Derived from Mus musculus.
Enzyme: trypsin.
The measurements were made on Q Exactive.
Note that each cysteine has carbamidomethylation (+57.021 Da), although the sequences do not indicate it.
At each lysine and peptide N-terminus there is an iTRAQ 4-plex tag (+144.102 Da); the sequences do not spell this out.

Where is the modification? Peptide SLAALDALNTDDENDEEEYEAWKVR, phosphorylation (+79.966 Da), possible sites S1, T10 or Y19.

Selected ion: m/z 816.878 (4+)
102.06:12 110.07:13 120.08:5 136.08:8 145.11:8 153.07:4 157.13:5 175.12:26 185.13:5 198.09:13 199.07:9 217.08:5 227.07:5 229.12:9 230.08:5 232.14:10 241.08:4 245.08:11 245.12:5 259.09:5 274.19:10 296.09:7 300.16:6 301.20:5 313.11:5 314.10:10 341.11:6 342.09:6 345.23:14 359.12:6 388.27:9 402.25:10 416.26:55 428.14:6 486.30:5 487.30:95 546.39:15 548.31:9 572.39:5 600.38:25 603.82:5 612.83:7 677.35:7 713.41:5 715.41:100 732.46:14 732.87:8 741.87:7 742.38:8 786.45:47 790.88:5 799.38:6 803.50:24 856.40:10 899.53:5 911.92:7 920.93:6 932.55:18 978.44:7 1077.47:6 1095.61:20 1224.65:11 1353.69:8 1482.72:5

The modification must be on T10, not on S1, to fit b3 at 416.26, b4 at 487.30 and b6 at 715.41. What is seen for y12²⁺ at 856.40, y7 at 1095.61 and y8 at 1224.65 fits T10 and does not fit Y19. The modification lies on T10, hence SLAALDALNT[+79.9663]DDENDEEEYEAWKVR.

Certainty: 99%
Peaks accounted for:
immonium E 102.06
immonium Y 136.08
whole tag 145.11
int. LA-CO 157.13
y1 175.12
int. LA 185.13
int. DE-CO 217.08
int. DE-H2O 227.07
int. LD 229.12
int. ND 230.08
b1 232.14
int. EE-H2O 241.08
int. DE 245.08
int. EE 259.09
y2 274.19
int. ALD 300.16
int. DEN-H2O 341.11
b2 345.23
int. DEN 359.12
a3 388.27
y5²⁺ 402.25
b3 416.26
b4 487.30
y3 546.39
y7²⁺ 548.31
a5 572.39
b5 600.38
y8-H2O²⁺ 603.82
y8²⁺ 612.83
y9²⁺ 677.35
b6 715.41
y4 732.46
y10-H2O²⁺ 732.87
y10²⁺ 741.87
y10²⁺ M+1 742.38
b7 786.45
y11-NH3²⁺ 790.88
y11²⁺ 799.38
y5 803.50
y12²⁺ 856.40
b8 899.53
y13-H2O²⁺ 911.92
y13²⁺ 920.93
y6 932.55
y14²⁺ 978.44
y16-H3PO4²⁺ 1077.47
y7 1095.61
y8 1224.65
y9 1353.69
y10 1482.72